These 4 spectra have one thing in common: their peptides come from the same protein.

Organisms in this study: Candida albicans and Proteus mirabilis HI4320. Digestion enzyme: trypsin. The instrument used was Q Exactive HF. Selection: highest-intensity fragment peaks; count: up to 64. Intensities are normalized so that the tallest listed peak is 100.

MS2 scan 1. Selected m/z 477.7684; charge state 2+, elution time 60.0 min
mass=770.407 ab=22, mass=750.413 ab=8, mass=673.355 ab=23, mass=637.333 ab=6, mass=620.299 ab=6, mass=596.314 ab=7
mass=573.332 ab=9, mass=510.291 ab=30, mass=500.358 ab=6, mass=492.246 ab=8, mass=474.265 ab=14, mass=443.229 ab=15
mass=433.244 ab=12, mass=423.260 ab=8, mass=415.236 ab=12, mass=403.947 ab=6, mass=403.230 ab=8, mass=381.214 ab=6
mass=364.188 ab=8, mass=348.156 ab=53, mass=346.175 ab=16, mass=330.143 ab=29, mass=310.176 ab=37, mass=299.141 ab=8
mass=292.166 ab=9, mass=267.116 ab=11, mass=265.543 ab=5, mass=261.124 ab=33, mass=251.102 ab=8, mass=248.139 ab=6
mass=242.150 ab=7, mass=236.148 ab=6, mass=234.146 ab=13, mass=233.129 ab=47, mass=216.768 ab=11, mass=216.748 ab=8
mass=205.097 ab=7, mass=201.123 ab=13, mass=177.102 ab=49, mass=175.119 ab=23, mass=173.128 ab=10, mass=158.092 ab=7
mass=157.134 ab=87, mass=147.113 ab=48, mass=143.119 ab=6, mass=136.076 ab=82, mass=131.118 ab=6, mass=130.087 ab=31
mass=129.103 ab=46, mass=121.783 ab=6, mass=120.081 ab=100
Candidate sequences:
* ALPYSLYK (99%)
Labelled peaks:
* 147.113 = y1+
* 310.176 = y2+
* 423.260 = y3+
* 510.291 = y4+
* 673.355 = y5+
* 770.407 = y6+
* 129.103 = y1-H2O+
* 130.087 = y1-NH3+
* 292.166 = y2-H2O+
* 433.244 = y7-H2O++
* 157.134 = a2+
* 330.143 = int(PYS-H2O)
* 346.175 = int(YSL-H2O)
* 348.156 = int(PYS)
* 364.188 = int(YSL)
* 136.076 = Y immonium

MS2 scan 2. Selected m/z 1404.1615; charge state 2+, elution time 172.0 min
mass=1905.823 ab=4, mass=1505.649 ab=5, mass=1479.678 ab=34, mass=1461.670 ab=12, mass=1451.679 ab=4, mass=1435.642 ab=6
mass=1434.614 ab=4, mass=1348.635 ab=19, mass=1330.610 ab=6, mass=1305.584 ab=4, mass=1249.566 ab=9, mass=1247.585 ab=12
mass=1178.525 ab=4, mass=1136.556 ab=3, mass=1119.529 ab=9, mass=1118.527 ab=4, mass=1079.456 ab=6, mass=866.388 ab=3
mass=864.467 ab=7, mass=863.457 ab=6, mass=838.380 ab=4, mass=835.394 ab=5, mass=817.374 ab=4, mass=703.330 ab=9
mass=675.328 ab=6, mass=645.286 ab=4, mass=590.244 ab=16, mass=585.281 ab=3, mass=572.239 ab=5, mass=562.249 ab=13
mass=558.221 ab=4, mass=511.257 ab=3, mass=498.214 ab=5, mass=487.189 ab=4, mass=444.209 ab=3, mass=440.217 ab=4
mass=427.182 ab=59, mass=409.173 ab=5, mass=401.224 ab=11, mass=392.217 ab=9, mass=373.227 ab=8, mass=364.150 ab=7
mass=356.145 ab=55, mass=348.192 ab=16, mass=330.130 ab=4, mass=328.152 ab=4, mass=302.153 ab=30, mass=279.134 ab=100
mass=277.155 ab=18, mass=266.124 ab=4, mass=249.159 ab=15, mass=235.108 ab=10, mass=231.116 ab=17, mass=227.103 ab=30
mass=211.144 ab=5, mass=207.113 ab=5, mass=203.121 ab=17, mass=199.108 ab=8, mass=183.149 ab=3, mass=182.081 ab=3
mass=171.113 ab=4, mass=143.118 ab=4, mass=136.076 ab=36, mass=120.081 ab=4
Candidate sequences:
* MVAVFDTAFHQTMPEEAYLYALPY (99%)
Labelled peaks:
* 182.081 = y1+
* 279.134 = y2+
* 392.217 = y3+
* 231.116 = b2+
* 302.153 = b3+
* 401.224 = b4+
* 835.394 = b8+
* 1119.529 = b10+
* 1247.585 = b11+
* 1348.635 = b12+
* 1479.678 = b13+
* 1461.670 = b13-H2O+
* 203.121 = a2+
* 373.227 = a4+
* 1451.679 = a13+
* 143.118 = int(VA-CO)
* 171.113 = int(VA)
* 183.149 = int(LP-CO)
* 199.108 = int(PE-CO)
* 207.113 = int(AY-CO)
* 211.144 = int(LP)
* 227.103 = int(PE)
* 235.108 = int(AY)
* 249.159 = int(YL-CO)
* 266.124 = int(HQ)
* 277.155 = int(YL)
* 330.130 = int(EEA)
* 348.192 = int(AYL)
* 356.145 = int(PEE)
* 364.150 = int(FDT)
* 427.182 = int(PEEA)
* 440.217 = int(YLY)
* 487.189 = int(MPEE)
* 498.214 = int(HQTM)
* 511.257 = int(AYLY)
* 590.244 = int(PEEAY)
* 703.330 = int(PEEAYL)
* 120.081 = F immonium
* 136.076 = Y immonium

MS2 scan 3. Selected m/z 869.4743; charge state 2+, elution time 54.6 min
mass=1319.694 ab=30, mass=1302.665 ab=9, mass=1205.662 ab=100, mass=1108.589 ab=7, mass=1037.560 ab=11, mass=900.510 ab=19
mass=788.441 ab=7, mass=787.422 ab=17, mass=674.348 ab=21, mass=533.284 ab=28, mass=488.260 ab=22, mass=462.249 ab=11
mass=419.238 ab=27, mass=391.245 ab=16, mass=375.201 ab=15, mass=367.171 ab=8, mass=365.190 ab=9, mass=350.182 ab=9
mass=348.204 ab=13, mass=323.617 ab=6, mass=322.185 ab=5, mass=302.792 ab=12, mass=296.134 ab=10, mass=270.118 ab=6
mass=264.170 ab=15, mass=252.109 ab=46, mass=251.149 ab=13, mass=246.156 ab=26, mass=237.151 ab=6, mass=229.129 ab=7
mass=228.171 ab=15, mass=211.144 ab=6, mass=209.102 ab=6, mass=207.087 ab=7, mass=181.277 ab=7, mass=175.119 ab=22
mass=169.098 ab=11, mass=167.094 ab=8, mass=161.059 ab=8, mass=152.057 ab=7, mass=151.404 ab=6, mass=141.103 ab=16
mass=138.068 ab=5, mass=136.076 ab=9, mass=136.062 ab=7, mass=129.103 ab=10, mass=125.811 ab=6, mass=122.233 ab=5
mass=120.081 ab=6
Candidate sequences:
* APLHNPAHLIGIEEAR (99%)
Labelled peaks:
* 175.119 = y1+
* 246.156 = y2+
* 375.201 = y3+
* 674.348 = y6+
* 787.422 = y7+
* 900.510 = y8+
* 1037.560 = y9+
* 1205.662 = y11+
* 1319.694 = y12+
* 169.098 = b2+
* 419.238 = b4+
* 533.284 = b5+
* 229.129 = y2-NH3+
* 1302.665 = y12-NH3+
* 264.170 = b3-H2O+
* 141.103 = a2+
* 391.245 = a4+
* 209.102 = int(AH)
* 211.144 = int(PL)
* 251.149 = int(LH)
* 252.109 = int(HN)
* 322.185 = int(AHL)
* 348.204 = int(PLH)
* 365.190 = int(LHN)
* 462.249 = int(PLHN)

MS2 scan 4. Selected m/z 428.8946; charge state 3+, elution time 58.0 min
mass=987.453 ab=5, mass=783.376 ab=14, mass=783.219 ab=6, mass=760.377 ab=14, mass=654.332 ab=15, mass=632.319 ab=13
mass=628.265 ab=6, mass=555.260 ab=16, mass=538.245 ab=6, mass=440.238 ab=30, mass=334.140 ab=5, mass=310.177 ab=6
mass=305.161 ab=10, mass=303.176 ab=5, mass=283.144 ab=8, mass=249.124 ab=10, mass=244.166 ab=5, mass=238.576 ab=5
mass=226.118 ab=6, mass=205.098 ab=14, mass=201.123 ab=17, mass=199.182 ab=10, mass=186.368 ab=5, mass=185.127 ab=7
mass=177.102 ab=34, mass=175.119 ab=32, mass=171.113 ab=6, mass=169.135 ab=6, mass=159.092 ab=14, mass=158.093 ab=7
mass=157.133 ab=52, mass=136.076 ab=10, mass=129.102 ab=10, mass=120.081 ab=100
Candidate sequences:
* ALLGFEVDHQR (99%)
Labelled peaks:
* 175.119 = y1+
* 303.176 = y2+
* 440.238 = y3+
* 555.260 = y4+
* 654.332 = y5+
* 783.376 = y6+
* 987.453 = y8+
* 185.127 = b2+
* 158.093 = y1-NH3+
* 538.245 = y4-NH3+
* 157.133 = a2+
* 171.113 = int(LG)
* 177.102 = int(GF-CO)
* 205.098 = int(GF)
* 334.140 = int(GFE)
* 120.081 = F immonium

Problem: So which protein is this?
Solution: Acetate kinase (ackA, B4EZD9, Proteus mirabilis).

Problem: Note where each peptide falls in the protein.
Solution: APLHNPAHLIGIEEAR (120-135), MVAVFDTAFHQTMPEEAYLYALPY (145-168), ALPYSLYK (165-172), ALLGFEVDHQR (350-360).

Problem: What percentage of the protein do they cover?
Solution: 14% of the sequence (55 out of 400 residues).